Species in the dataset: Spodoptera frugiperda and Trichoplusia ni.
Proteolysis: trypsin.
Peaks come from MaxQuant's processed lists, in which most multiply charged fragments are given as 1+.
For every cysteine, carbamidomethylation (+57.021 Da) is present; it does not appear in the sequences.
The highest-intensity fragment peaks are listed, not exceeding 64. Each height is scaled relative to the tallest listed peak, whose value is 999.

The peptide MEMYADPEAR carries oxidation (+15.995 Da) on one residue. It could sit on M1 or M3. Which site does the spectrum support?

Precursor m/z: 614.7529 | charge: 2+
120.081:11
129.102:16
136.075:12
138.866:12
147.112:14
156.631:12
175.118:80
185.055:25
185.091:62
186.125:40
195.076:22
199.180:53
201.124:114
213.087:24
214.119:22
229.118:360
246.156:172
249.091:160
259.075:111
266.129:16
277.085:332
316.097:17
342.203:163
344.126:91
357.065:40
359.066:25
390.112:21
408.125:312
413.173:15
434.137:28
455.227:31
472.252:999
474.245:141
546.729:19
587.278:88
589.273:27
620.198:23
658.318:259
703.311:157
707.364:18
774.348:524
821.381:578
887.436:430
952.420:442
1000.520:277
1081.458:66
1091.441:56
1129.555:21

The evidence from b2 at 277.085, y8 at 952.420 and y9 at 1081.458 fits M1 and not M3. The peptide is M(+15.99)EMYADPEAR; the site is M1.

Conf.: 0.99
Peak assignments: Y immonium at 136.075, y1 at 175.118, b2-CH4SO at 213.087, y2 at 246.156, a2 at 249.091, b2-H2O at 259.075, b2 at 277.085, b3-CH4SO at 344.126, b3-H2O at 390.112, b3 at 408.125, y4-NH3 at 455.227, y4 at 472.252, y5 at 587.278, y6 at 658.318, y7 at 821.381, y8 at 952.420, y9 at 1081.458